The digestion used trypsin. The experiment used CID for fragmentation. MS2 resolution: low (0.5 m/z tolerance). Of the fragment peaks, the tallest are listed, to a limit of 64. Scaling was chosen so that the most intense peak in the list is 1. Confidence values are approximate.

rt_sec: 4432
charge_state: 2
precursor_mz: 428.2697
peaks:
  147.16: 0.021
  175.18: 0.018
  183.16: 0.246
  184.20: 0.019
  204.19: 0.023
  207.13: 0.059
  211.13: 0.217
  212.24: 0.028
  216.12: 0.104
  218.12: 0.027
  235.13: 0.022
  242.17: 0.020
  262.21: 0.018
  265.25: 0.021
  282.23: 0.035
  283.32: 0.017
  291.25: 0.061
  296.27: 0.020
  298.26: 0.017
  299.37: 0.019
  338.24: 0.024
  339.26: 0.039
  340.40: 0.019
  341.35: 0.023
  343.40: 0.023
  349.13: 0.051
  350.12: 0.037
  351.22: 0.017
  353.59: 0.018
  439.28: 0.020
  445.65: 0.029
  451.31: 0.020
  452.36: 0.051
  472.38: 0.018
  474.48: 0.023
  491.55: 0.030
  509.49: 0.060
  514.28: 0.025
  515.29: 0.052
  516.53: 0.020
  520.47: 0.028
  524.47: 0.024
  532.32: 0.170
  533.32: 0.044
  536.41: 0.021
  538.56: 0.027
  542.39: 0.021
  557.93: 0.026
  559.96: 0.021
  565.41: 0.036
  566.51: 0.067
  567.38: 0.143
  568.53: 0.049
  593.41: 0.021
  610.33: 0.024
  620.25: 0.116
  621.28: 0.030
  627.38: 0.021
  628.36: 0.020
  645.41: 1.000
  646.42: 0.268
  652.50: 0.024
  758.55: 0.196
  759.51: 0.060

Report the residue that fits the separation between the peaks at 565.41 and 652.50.
The spacing comes out at 87.09. That corresponds to serine (S), residue mass 87.03.

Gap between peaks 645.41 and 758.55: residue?
Peak-to-peak difference 113.14; matches leucine or isoleucine (L/I), residue mass 113.08.

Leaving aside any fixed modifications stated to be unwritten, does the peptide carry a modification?
None.

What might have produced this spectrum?
PLLQLSGK [high]

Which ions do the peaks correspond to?
y1 = 147.16 | a2 = 183.16 | y2 = 204.19 | b2 = 211.13 | y3 = 291.25 | a3 = 296.27 | b4 = 452.36 | y5-H2O = 514.28 | y5-NH3 = 515.29 | y5 = 532.32 | y5 13C = 533.32 | b5 = 565.41 | y6-H2O = 627.38 | y6 = 645.41 | y6 13C = 646.42 | b6 = 652.50 | y7 = 758.55 | y7 13C = 759.51

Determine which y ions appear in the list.
y1, y2, y3, y5, y6 and y7.

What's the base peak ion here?
What appears at m/z 645.41 is y6, namely the last 6 residues (LQLSGK), charge 1+.

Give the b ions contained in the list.
b2, b4, b5 and b6.